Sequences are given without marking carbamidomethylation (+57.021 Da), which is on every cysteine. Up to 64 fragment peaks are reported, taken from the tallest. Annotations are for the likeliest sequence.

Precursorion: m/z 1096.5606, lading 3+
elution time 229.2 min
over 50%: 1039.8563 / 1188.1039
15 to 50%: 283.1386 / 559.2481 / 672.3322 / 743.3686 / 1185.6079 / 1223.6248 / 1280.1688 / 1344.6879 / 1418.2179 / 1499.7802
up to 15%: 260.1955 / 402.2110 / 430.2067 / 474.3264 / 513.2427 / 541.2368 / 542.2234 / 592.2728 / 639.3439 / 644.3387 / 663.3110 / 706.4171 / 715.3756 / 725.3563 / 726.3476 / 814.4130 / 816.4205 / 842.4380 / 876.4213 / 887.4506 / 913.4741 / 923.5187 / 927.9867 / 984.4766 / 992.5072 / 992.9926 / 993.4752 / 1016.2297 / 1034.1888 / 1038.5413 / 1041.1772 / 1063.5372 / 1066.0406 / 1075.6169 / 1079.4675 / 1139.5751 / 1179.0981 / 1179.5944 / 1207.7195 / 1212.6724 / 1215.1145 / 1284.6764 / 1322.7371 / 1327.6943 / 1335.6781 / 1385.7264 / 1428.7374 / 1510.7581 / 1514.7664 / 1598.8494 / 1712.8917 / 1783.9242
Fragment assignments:
- 260.1955: y(2)
- 1428.7374: y(12)
- 1499.7802: y(13)
- 1598.8494: y(14)
- 1712.8917: y(15)
- 1783.9242: y(16)
- 927.9867: y(17)++
- 992.5072: y(18)++
- 1066.0406: y(19)++
- 1139.5751: y(20)++
- 1188.1039: y(21)++
- 1223.6248: y(22)++
- 1280.1688: y(23)++
- 1344.6879: y(24)++
- 1418.2179: y(25)++
- 1510.7581: y(27)++
- 1039.8563: y(28)+++
- 1063.5372: y(29)+++
- 842.4380: b(8)
- 913.4741: b(9)
- 1179.0981: y(21)-H2O++
- 1179.5944: y(21)-NH3++
- 1215.1145: y(22)-NH3++
- 1335.6781: y(24)-H2O++
- 283.1386: internal PGQ
- 430.2067: internal PGQF
- 559.2481: internal PGQFE
- 592.2728: internal PFFEA
- 663.3110: internal PFFEAA
- 672.3322: internal PGQFEI
Peptide call: VAPGQFEIAPFFEAANVASDHQQLIM(+15.99)TVLK
Reliability: 98%
Molecular formula: C150H231N37O44S; Precursor mass error: -2.9 ppm; Matched intensity: 65%; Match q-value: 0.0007; Neutral mass: 3286.660 Da; Peptide ends: one end was not made by the enzyme

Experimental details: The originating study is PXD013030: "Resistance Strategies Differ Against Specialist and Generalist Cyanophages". Sample details: organism: Synechococcus; treatment: cyanophage infection. Digestion was done with trypsin. Fragmentation by HCD; spectra measured on Q Exactive.